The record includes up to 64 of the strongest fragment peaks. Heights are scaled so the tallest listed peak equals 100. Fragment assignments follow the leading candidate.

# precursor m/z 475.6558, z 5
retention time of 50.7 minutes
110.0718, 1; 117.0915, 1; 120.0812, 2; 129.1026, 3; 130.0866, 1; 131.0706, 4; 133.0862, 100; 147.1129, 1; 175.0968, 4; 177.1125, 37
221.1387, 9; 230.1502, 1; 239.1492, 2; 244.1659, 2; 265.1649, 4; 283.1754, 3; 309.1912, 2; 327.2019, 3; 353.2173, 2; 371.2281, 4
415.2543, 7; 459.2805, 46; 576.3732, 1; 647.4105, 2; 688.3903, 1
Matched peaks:
mz,ion
147.1129,y1
576.3732,y5
647.4105,y6
129.1026,y1-18
130.0866,y1-17
110.0718,H immonium
Proposed peptide: AGGHIAAPRNPEENEAIASITKK [about even]
Neutral mass: 2373.243 Da

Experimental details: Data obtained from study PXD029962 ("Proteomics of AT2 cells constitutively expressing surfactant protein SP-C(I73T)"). Origin (species): Mus musculus. The sample: strain: C57BL/6J; material: isolated lung alveolar type 2 cells; genotype: Sftpc I73T knock-in (I73T/CreERT). The protease used was trypsin. Acquisition details: instrument Q Exactive HF, fragmentation HCD.